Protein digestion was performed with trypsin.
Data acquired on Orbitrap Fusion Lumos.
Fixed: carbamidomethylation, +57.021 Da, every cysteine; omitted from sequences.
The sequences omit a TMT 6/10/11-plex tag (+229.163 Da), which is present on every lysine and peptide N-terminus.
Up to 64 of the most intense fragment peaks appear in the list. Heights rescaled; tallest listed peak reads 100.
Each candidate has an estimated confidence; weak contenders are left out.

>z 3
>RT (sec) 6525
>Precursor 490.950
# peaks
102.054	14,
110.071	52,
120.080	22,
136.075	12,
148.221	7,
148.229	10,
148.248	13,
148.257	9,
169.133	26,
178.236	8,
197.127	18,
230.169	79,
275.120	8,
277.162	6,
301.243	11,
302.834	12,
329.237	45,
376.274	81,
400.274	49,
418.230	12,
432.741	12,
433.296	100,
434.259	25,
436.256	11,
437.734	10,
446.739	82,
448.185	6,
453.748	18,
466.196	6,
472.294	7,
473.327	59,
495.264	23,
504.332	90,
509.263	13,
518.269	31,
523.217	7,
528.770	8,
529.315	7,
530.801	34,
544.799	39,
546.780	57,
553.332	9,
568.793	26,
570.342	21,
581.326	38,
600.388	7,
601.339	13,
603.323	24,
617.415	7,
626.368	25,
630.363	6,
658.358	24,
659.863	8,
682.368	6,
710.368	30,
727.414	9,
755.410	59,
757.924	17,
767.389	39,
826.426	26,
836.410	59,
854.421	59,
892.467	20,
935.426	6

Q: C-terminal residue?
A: The residue is lysine (K).

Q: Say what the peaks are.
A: y2 433.296, y3 504.332, y1 376.274, tag ion 230.169, b6-H2O 836.410, b6 854.421, b5 767.389, b3 581.326, b4 710.368, a6 826.426, b2 434.259, imm. F 120.080, imm. E 102.054, a3 553.332, y4-NH3 600.388, y4 617.415

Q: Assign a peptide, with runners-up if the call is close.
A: GFFEGSIAGK
ID confidence: almost certain, 99%